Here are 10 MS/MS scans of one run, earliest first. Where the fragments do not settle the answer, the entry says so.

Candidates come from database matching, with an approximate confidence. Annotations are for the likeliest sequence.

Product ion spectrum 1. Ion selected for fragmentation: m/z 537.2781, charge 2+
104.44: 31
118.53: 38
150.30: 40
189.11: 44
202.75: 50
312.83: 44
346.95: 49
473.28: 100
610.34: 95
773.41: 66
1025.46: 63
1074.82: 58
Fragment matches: 473.28 is y5, 610.34 is y6 +H, 773.41 is y7 +Y
Proposed peptide: GGVSYHAVAGR
Estimated confidence: 0.90
Organism: Ferrimicrobium acidiphilum

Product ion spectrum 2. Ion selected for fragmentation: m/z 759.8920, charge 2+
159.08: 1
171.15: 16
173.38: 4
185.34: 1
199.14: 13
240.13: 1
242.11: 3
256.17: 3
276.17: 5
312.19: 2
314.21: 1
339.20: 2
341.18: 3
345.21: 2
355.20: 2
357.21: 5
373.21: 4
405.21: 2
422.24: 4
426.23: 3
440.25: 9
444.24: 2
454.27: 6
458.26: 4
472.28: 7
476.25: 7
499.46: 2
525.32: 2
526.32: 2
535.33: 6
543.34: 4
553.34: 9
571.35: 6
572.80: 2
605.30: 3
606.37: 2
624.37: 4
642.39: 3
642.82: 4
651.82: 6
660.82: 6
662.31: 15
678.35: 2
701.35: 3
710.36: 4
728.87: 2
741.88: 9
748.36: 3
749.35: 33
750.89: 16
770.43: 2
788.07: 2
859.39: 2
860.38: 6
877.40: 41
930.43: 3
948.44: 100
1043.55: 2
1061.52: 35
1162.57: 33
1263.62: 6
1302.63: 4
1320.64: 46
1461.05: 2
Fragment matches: 276.17 is y2 +TR, 405.21 is y3 +E, 476.25 is y4 +A, 605.30 is y5 +Q(deam), 662.31 is y6 +G, 749.35 is y7 +S, 877.40 is y8 +Q, 948.44 is y9 +A, 1061.52 is y10 +I, 1162.57 is y11 +T, 1263.62 is y12 +T, 1320.64 is y13 +G, 660.82 is y13++, 710.36 is y14++ +V, 199.14 is b2 +VV, 256.17 is b3 +G, 357.21 is b4 +T, 458.26 is b5 +T, 571.35 is b6 +I, 642.39 is b7 +A, 1043.55 is b11, 859.39 is y8-H2O, 860.38 is y8-NH3, 930.43 is y9-H2O, 1302.63 is y13-H2O, 651.82 is y13-H2O++, 701.35 is y14-H2O++, 339.20 is b4-H2O, 440.25 is b5-H2O, 553.34 is b6-H2O, 624.37 is b7-H2O, 171.15 is a2, 750.89 is prec-H2O++, 159.08 is int. GT, 373.21 is int. GTTI
Proposed peptide: VVGTTIAQSGQ(deam)AETR
Estimated confidence: 0.99
Organism: Ferrimicrobium acidiphilum

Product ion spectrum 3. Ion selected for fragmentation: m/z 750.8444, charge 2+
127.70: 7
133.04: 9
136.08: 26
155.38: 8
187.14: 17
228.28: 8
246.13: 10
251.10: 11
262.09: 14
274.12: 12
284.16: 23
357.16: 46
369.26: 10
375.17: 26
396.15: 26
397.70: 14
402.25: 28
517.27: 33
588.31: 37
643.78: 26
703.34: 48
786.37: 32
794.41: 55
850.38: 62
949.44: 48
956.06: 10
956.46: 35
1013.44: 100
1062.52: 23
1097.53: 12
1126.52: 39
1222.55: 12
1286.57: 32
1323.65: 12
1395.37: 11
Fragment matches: 402.25 is y4, 517.27 is y5 +N(deam), 588.31 is y6 +A, 703.34 is y7 +D, 850.38 is y8 +M(ox), 1013.44 is y9 +Y, 1126.52 is y10 +L, 1286.57 is y11 +C(cam), 643.78 is y11++, 375.17 is b3 +ITC(cam), 786.37 is y8-CH4SO, 949.44 is y9-CH4SO, 1062.52 is y10-CH4SO, 1222.55 is y11-CH4SO, 357.16 is b3-H2O, 187.14 is a2, 246.13 is int. C(cam)L-CO, 262.09 is int. TC(cam), 274.12 is int. C(cam)L, 133.04 is imm(C(cam)), 136.08 is imm(Y)
Proposed peptide: ITC(cam)LYM(ox)DAN(deam)GAVR
Estimated confidence: 0.99
Organism: Ferrimicrobium acidiphilum

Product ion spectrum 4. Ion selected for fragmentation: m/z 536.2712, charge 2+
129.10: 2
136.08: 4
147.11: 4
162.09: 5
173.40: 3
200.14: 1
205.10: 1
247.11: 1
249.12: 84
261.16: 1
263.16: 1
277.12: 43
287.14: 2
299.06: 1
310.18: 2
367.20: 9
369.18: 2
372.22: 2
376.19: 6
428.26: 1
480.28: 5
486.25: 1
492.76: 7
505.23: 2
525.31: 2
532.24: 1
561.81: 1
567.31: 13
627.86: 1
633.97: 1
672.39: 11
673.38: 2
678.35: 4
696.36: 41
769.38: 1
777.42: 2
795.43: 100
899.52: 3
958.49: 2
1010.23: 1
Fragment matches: 147.11 is y1 +K, 310.18 is y2 +Y, 367.20 is y3 +G, 480.28 is y4 +I, 567.31 is y5 +S, 696.36 is y6 +E, 795.43 is y7 +V, 958.49 is y8 +Y, 277.12 is b2 +(+26)-SY, 376.19 is b3 +V, 505.23 is b4 +E, 129.10 is y1-H2O, 678.35 is y6-H2O, 777.42 is y7-H2O, 249.12 is a2, 136.08 is imm(Y)
Proposed peptide: (+26)-SYVESIGYK
Estimated confidence: 0.65

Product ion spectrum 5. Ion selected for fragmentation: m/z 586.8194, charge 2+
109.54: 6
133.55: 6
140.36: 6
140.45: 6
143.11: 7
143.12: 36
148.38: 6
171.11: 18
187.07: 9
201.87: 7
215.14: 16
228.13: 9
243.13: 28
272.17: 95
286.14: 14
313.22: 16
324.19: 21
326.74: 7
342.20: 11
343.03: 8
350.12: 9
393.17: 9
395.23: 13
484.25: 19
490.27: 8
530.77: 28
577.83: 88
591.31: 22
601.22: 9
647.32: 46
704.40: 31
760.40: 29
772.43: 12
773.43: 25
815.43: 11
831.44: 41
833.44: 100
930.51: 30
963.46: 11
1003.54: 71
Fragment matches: 272.17 is y2 +PR, 484.25 is y4 +PD, 647.32 is y5 +Y, 760.40 is y6 +L, 831.44 is y7 +A, 930.51 is y8 +V, 243.13 is b2 +EL, 342.20 is b3 +V, 324.19 is b3-H2O, 395.23 is b4-H2O, 215.14 is a2
Proposed peptide: ELVALYPDPR
Estimated confidence: 0.99
Organism: Ferrimicrobium acidiphilum

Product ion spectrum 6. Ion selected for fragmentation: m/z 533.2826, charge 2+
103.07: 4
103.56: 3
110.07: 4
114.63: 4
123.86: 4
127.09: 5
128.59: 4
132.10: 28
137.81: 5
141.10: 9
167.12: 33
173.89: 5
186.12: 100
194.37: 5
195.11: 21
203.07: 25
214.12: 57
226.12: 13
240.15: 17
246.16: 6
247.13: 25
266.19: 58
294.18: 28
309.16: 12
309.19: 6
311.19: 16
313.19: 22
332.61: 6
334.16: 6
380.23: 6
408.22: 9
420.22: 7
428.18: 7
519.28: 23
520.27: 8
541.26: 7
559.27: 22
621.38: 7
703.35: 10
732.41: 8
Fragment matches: 132.10 is y1 +L, 247.13 is y2 +D, 334.16 is y3 +S, 703.35 is y7, 420.22 is b4, 732.41 is b7 +AQI
Proposed peptide: AKYGAQISDL
Estimated confidence: 0.80

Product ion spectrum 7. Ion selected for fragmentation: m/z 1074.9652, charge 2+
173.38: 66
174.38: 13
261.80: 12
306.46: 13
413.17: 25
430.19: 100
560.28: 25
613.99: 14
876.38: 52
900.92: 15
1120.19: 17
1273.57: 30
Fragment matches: 430.19 is y4, 876.38 is y8, 1273.57 is b12, 413.17 is y4-NH3
Proposed peptide: LDIASDPDPADYPYGEPGQE
Estimated confidence: 0.60

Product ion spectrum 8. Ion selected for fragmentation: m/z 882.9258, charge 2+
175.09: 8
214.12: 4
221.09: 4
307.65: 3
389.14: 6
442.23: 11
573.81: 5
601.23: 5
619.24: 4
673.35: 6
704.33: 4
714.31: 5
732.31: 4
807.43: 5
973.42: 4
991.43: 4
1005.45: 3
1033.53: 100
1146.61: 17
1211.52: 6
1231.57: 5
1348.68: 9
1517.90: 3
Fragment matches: 807.43 is y7, 1033.53 is y9 +PE, 1146.61 is y10 +L, 573.81 is y10++, 1348.68 is y11 +W(ox), 619.24 is b5, 732.31 is b6 +L, 601.23 is b5-H2O, 714.31 is b6-H2O, 704.33 is a6, 389.14 is int. GEW(ox)
Proposed peptide: ETGEW(ox)LPEATIEAFR
Estimated confidence: 0.40

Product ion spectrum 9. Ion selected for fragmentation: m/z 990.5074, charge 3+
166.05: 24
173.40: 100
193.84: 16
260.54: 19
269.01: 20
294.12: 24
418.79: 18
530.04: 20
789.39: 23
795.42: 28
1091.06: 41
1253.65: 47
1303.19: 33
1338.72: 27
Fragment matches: 166.05 is y1 +M(ox), 294.12 is y2 +Q, 789.39 is y7, 1091.06 is b21++, 1253.65 is b24++ +PID, 1303.19 is b25++ +V, 1338.72 is b26++ +A
Proposed peptide: WLVQALHGHGNVIYLGGPPGNPIDVAQM(ox)
Estimated confidence: 0.60

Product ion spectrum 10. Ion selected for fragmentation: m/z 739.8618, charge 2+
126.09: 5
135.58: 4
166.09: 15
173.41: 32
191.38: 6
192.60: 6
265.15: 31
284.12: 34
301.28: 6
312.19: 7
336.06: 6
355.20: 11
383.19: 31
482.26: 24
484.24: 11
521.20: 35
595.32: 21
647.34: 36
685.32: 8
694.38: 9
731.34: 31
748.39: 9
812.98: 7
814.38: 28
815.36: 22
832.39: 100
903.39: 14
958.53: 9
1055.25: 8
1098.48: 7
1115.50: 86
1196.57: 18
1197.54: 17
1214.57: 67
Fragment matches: 166.09 is y1 +F, 265.15 is y2 +V, 647.34 is y6, 748.39 is y7 +T, 958.53 is y9 +PL, 521.20 is b5, 731.34 is b7 +PL, 832.39 is b8 +T, 1115.50 is b11 +PAD, 1214.57 is b12 +V, 814.38 is b8-H2O, 815.36 is b8-NH3, 1098.48 is b11-NH3, 1196.57 is b12-H2O, 1197.54 is b12-NH3, 284.12 is int. PAD, 312.19 is int. PLT, 383.19 is int. GDPL, 482.26 is int. PADVV
Proposed peptide: FSNGDPLTPADVVF
Estimated confidence: 0.90
Organism: Ferrimicrobium acidiphilum

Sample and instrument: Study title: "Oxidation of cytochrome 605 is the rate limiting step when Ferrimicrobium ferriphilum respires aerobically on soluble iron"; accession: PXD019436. Sample source (organism): Ferrimicrobium acidiphilum DSM 19497. Sample conditions: strain: DSM 19497; material: cells. The digestion used trypsin. Acquired on Orbitrap Fusion with HCD.